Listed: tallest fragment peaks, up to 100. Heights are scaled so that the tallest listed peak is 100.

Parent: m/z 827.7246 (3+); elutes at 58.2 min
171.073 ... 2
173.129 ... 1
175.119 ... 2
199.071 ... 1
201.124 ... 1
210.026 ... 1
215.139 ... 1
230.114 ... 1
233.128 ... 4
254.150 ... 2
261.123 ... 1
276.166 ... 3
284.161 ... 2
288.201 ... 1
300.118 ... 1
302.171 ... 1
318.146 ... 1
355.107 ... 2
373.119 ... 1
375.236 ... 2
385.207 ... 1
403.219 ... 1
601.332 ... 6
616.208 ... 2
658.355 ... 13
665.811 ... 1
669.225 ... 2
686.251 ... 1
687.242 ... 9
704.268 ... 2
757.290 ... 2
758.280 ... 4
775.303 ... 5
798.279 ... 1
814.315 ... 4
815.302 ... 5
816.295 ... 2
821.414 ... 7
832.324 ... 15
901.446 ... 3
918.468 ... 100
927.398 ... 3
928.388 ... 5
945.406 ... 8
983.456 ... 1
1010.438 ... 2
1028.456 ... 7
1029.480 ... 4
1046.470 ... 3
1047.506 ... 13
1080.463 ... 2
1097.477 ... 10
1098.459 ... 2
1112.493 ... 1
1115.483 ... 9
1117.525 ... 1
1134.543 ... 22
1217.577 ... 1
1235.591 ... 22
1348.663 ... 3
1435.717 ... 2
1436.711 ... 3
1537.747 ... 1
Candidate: QTC[Carbamidomethyl]ENAAGLTSLTSEPYGPEVTR 99%
Elemental formula: C103H165N29O40S
Calculated monoisotopic mass: 2480.1489 Da
Bonds covered: 17 of 22
From protein: Uncharacterized protein (SMACR_03237, A0A8S8ZZ89)
Position in protein: 239-261
Observed mass: 2480.152 Da
Ion assignments: 173.129 [internal-SL-CO] | 175.119 [y1+] | 201.124 [internal-SL] | 215.139 [internal-LT] | 230.114 [b2+] | 233.128 [internal-PY-CO] | 261.123 [internal-PY] | 276.166 [y2+] | 284.161 [internal-LTS-H2O] | 302.171 [internal-LTS] | 318.146 [internal-PYG] | 373.119 [b3-NH3+] | 375.236 [y3+] | 403.219 [internal-TSLT] | 601.332 [y5+] | 616.208 [b5-NH3+] | 658.355 [y6+] | 686.251 [b6-H2O+] | 687.242 [b6-NH3+] | 704.268 [b6+] | 757.290 [b7-H2O+] | 758.280 [b7-NH3+] | 775.303 [b7+] | 814.315 [b8-H2O+] | 815.302 [b8-NH3+] | 821.414 [y7+] | 832.324 [b8+] | 901.446 [y8-NH3+] | 918.468 [y8+] | 927.398 [b9-H2O+] | 928.388 [b9-NH3+] | 945.406 [b9+] | 1028.456 [b10-H2O+] | 1047.506 [y9+] | 1115.483 [b11-H2O+] | 1117.525 [y10-NH3+] | 1134.543 [y10+] | 1217.577 [y11-H2O+] | 1235.591 [y11+] | 1348.663 [y12+] | 1435.717 [y13+] | 1436.711 [y13+ isotope]

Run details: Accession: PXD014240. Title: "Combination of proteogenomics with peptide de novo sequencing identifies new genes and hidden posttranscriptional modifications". Source species: Sordaria macrospora. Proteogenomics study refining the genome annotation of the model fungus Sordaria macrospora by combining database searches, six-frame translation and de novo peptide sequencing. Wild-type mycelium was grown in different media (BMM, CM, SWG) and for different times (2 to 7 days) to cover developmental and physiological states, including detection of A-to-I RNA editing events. Conditions of this sample: strain: R19027 (wild type); genotype: wild type; genome: PRJNA391581; material: mycelium; time: 7 days; medium: BMM liquid medium; method: trypsin digestion, pH 8. Digestion enzyme: trypsin.